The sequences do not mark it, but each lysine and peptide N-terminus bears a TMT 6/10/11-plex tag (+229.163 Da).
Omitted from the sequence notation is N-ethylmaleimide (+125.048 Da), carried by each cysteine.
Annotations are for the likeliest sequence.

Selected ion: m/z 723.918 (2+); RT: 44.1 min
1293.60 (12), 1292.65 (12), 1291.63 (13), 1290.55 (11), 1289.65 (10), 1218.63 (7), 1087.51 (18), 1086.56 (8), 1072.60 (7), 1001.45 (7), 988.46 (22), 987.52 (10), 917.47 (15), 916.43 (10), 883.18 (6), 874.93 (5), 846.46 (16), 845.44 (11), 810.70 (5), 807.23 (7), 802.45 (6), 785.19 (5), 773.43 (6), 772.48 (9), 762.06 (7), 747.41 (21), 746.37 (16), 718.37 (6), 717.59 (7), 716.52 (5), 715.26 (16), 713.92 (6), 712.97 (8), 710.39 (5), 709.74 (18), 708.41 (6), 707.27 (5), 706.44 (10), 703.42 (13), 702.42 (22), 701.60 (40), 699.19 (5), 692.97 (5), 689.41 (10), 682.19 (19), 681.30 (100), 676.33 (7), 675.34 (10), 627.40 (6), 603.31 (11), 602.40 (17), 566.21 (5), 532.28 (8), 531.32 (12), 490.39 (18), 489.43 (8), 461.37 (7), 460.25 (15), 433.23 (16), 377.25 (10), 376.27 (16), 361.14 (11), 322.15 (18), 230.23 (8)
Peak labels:
* 376.27 = y1 +K
* 675.34 = y3 +CA
* 746.37 = y4 +A
* 845.44 = y5 +V
* 916.43 = y6 +A
* 987.52 = y7 +A
* 1086.56 = y8 +V
* 361.14 = b1 +M
* 460.25 = b2 +V
* 531.32 = b3 +A
* 602.40 = b4 +A
* 701.60 = b5 +V
* 772.48 = b6 +A
* 702.42 = b5 iso1
* 773.43 = b6 iso1
Peptide call: MVAAVACAK, secure
PTMs: only the fixed ones | Theoretical neutral mass: 1445.8140 Da | Backbone bonds with an ion: 7 of 8 | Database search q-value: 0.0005 | Protein match: Methylcrotonoyl-CoA carboxylase beta chain, mitochondrial (Mccc2, Q3ULD5) | Residues: 425-433 | Protein's organism: Mus musculus | Observed mass: 1445.821 Da

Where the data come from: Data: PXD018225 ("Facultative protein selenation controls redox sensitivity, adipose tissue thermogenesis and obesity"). organism=Mus musculus. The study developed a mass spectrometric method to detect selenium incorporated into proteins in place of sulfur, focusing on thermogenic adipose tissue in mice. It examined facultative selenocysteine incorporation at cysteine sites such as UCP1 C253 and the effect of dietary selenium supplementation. The protein sample was treated with trypsin for digestion. Fragmentation was carried out by CID, with LTQ Orbitrap Velos as the instrument. MS2 resolution: low (0.5 m/z tolerance).